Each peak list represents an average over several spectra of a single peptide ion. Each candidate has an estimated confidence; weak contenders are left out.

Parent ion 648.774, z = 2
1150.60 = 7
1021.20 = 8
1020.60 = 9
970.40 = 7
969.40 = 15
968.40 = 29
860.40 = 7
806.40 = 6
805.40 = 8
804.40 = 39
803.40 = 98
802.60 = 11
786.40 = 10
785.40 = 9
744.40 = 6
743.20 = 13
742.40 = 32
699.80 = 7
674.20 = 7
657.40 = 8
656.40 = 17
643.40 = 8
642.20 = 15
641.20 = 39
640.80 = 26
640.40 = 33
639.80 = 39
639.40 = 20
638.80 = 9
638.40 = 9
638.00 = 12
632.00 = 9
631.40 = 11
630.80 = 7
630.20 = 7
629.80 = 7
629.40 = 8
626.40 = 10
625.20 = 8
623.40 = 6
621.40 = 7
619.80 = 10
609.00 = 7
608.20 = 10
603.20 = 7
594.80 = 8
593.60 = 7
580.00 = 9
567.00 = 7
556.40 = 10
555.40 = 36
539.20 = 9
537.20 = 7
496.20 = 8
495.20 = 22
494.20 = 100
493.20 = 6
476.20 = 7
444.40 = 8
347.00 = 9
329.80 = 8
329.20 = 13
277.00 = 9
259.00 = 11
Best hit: QISPETFGC(cam)EE, probability 99%
Formula: C54H81N13O22S | Calculated monoisotopic mass: 1295.5340 Da | Intensity explained: 62% | Bond coverage: 6 of 10
Peaks accounted for:
y2+ 277.00
b3+ 329.20
y4-H2O+ 476.20
y4+ 494.20
y4+ isotope 495.20
b5-H2O+ 537.20
b5+ 555.40
b5+ isotope 556.40
b6-H2O+ 638.40
b6-NH3+ 639.40
parent-H2O++ 639.80
y5+ 641.20
y5+ isotope 642.20
b6+ 656.40
b6+ isotope 657.40
y6+ 742.40
b7-H2O+ 785.40
b7-NH3+ 786.40
b7+ 803.40
b7+ isotope 804.40
b8+ 860.40
y8+ 968.40
y8+ isotope 969.40
b9+ 1020.60
y10-H2O+ 1150.60

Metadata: The sample analysed here came from Danio rerio. Acquired with CID fragmentation. Fragment tolerance: 0.5 m/z.